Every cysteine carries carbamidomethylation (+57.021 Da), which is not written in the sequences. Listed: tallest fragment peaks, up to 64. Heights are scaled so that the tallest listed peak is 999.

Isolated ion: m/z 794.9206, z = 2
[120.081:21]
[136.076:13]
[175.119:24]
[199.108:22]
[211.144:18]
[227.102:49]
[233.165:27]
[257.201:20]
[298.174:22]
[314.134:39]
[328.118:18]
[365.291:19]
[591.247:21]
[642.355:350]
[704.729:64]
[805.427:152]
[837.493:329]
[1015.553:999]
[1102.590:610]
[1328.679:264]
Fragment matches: 120.081 -> F immonium | 136.076 -> Y immonium | 175.119 -> y1 | 199.108 -> PE-28 internal | 211.144 -> LP internal | 227.102 -> PE internal | 233.165 -> a2 | 298.174 -> SPL internal | 314.134 -> PES internal | 642.355 -> y6 | 805.427 -> y7 | 1015.553 -> y9 | 1102.590 -> y10 | 1328.679 -> y12
Interpretation: FLPESPLYPEVAAR
Estimated probability: 0.90
Mods: none; Monoisotopic mass: 1587.8297 Da; Error: -1.9 ppm; Cleavages seen: 6 of 13; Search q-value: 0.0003; Order taken from the database: F1-L2, P3-E4, P6-L7, P9-A13

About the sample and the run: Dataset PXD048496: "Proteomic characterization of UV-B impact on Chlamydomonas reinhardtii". Derived from Chlamydomonas reinhardtii. Sample details: material: cells, membrane-enriched pellet; treatment: UV-B; time: 16 h; medium: High Salt Medium. The peptides come from proteins digested with trypsin. Tandem mass spectra were obtained on Q Exactive HF.